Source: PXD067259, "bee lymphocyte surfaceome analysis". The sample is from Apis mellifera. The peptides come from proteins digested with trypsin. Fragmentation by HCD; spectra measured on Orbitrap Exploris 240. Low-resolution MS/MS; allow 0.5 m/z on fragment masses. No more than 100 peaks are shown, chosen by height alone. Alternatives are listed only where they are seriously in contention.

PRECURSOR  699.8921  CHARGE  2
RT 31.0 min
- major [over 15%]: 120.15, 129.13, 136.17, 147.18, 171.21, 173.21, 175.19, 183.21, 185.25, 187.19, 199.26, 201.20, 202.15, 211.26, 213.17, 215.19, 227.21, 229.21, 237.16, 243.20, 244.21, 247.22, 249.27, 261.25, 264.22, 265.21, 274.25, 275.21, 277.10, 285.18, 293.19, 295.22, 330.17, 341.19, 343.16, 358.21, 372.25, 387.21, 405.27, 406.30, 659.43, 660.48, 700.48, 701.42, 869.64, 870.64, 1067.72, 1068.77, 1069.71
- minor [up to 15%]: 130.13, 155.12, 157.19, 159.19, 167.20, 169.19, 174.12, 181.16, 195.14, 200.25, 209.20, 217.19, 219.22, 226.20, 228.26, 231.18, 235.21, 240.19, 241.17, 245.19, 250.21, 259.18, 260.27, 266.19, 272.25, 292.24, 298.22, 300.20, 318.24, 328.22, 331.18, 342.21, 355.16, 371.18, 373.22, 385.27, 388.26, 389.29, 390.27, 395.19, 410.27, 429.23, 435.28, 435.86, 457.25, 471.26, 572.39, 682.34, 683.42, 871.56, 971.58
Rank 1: TVMPTPISGQVIR (0.99)
Precursor error: -0.3 ppm
Cleavages seen: 7 of 12
Taxon: Apis mellifera
Residues the ladder does not order: T1-V2, P6-I7, G9-I12
Marked peaks: 201.20: b2, 173.21: a2, 869.64: y8, 183.21: b2-18, 175.19: y1, 1067.72: y10, 659.43: y6, 157.19: y1-18, 572.39: y5, 429.23: b4